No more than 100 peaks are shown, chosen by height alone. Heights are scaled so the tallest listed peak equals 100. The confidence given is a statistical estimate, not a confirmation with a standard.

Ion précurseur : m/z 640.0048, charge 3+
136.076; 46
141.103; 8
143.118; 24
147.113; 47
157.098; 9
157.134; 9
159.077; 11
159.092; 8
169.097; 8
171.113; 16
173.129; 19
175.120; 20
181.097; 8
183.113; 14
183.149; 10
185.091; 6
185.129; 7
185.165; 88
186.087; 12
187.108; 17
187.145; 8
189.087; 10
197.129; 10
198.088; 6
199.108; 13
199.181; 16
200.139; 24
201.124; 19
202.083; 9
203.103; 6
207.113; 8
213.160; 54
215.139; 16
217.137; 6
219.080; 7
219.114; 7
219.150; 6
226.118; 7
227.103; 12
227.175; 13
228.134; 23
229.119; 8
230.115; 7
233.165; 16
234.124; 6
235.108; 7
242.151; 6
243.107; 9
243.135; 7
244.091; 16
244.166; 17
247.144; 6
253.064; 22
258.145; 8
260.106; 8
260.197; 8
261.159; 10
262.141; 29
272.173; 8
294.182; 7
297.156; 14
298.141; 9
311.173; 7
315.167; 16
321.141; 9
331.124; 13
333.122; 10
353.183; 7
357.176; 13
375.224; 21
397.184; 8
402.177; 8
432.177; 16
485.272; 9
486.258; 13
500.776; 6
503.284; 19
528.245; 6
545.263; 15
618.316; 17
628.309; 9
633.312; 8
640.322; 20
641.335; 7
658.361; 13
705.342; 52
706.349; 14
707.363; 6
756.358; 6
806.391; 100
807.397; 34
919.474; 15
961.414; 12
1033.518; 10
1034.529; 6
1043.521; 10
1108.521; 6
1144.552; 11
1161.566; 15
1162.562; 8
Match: VILNSMVGANITSDQLDK
Confidence: confident, 99%
Molecular formula: C81H140N22O29S | Explained intensity: 45% | Bonds covered: 11 of 17 | Precursor neutral mass: 1916.993 Da | Stretches of unproven order: V1-I2, L3-M6, G8-A9, S13-D14
Assignments:
147.113,y1
185.165,a2
213.160,b2
228.134,internal-VGA
243.107,internal-GAN
262.141,y2
297.156,internal-LNS-H2O
315.167,internal-LNS
331.124,internal-SDQ
333.122,internal-NSM
357.176,internal-DQL
375.224,y3
485.272,y4-H2O
486.258,y4-NH3
503.284,y4
658.361,b6
705.342,y6
706.349,y6+i
806.391,y7
807.397,y7+i
919.474,y8
1033.518,y9
1034.529,y9+i
1144.552,y11-NH3
1161.566,y11
1162.562,y11+i

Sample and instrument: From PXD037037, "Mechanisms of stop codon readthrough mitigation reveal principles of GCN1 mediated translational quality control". Species listed for the study: Caenorhabditis elegans and Homo sapiens. Cleaved with trypsin. Instrument = Q Exactive HF; fragmentation = HCD.